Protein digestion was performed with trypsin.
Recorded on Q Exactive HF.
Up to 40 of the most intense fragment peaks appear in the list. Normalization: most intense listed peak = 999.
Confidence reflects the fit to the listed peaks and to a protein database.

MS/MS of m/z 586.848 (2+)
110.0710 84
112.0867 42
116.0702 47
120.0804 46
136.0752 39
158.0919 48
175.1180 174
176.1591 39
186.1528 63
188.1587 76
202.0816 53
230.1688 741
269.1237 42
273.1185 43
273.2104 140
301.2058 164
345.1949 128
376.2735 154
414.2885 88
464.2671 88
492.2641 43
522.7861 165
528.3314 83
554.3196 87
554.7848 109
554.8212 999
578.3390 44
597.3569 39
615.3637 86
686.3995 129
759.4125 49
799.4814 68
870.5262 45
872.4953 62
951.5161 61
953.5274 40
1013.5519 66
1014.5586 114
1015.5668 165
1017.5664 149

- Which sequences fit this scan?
  [TMT6plex]-AINSALAQR
Confidence: confident

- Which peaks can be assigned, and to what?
  - 175.1180: y1
- 759.4125: y7
- 872.4953: y8
- 301.2058: b1
- 414.2885: b2
- 528.3314: b3
- 615.3637: b4
- 686.3995: b5
- 799.4814: b6
- 870.5262: b7
- 158.0919: y1-NH3
- 597.3569: b4-H2O
- 273.2104: a1
- 578.3390: prec-NH3^2+
- 273.1185: int(NSA)
- 112.0867: R-NH3 immonium
- 230.1688: intact tag

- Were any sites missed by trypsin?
  No missed cleavages.

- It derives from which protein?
  Transcription initiation factor IIA subunit 2 (Gtf2a2, Q80ZM7, Mus musculus), residues 43 to 51 (other genes whose proteins hold it: 4).